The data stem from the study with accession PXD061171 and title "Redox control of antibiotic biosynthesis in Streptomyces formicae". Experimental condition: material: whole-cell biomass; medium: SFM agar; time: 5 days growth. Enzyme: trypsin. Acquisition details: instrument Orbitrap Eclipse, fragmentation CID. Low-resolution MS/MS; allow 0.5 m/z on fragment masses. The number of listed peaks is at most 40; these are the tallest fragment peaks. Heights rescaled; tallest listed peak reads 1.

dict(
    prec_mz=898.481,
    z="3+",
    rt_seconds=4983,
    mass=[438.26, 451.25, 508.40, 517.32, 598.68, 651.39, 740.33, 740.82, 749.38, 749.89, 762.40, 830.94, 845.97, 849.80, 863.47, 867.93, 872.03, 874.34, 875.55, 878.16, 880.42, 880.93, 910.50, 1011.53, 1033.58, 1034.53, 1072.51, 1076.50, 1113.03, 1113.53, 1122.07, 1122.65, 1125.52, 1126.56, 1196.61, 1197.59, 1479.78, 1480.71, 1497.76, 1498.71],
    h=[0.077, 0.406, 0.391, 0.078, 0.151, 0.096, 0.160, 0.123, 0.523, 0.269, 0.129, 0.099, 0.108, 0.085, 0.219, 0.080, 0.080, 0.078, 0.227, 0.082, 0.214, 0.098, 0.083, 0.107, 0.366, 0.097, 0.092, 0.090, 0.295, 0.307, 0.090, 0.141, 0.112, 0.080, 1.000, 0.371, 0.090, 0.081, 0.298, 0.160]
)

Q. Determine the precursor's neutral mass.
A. Taking the proton mass 1.00728 off the m/z and then multiplying by 3 gives 2692.421 Da.

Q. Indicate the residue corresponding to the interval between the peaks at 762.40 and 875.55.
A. gap=113.15; residue=leucine or isoleucine (L/I); residue mass=113.08

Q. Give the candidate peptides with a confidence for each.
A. (+304.21)-GLTDAISAYPGFANTGSDTVK(+304.21)
Assignment confidence: 0.99
Next best: none in contention

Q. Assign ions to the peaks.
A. [(438.26, "b6^2"), (451.25, "y1"), (517.32, "b8^2"), (651.39, "y3"), (740.33, "b12-H2O^2 or y12-H2O^2"), (749.38, "y12^2 or b12^2"), (762.40, "b5"), (830.94, "y13^2"), (875.55, "b6"), (910.50, "y6"), (1011.53, "y7"), (1033.58, "b8"), (1034.53, "b8 M+1"), (1072.51, "b19^2"), (1113.53, "b20-H2O^2"), (1122.07, "b20^2"), (1125.52, "y8"), (1126.56, "y8 M+1"), (1196.61, "y9 or b9"), (1479.78, "b12-H2O or y12-H2O"), (1497.76, "y12 or b12")]

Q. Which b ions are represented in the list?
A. b5, b6, b8, b19 and b20.

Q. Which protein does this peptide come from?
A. Chitinase (KY5_7324c, A0A291QLA3), residues 114 to 134.